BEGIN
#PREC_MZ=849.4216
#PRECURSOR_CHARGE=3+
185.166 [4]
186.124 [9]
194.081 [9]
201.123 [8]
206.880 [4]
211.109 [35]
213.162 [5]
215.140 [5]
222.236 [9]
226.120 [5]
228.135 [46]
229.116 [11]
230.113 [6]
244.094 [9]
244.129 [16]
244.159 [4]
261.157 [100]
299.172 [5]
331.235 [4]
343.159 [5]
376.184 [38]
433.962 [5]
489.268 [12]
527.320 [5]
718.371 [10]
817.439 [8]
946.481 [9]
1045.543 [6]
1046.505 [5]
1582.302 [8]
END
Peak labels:
ion	m/z
y2	261.157
y3	376.184
y4	489.268
y6	718.371
y7	817.439
y8	946.481
y9	1045.543
b2	228.135
b3	343.159
y2-NH3	244.129
b2-NH3	211.109
internal GK	186.124
internal VT	201.123
internal VE	229.116
internal TQ	230.113
internal QD	244.094
ID: VQDDASTEEGKIVEVEVTQLN(deam)NK 0.85; something unlisted 0.15
Modified residues: deamidation on N21; Chemical formula: C106H176N28O44; Intensity explained: 81%; Bonds covered: 9 of 22; Protein match: Uncharacterized protein (SMACR_01282, A0A8S8ZXI4); Protein positions: 555-577; Neutral mass: 2545.243 Da

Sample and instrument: The origin of the sample is Sordaria macrospora. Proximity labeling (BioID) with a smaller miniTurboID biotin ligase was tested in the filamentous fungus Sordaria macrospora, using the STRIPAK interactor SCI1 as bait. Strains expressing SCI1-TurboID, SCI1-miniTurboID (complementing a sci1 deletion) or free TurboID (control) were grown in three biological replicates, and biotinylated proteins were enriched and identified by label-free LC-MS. Mycelium grown 3 days in BMM, biotin pulse; lysis, Strep-Tactin affinity capture of biotinylated proteins, SDS-PAGE, in-gel trypsin digestion, C18 StageTips; nanoLC C18 on Q Exactive HF, data-dependent top10 HCD; MaxQuant LFQ. The sample: material: mycelium, biotin affinity-enriched proteins; medium: Biomalt maize medium. The protein sample was treated with trypsin for digestion. Run on Q Exactive HF. Charge deconvolution was applied to those fragments whose charge was readable.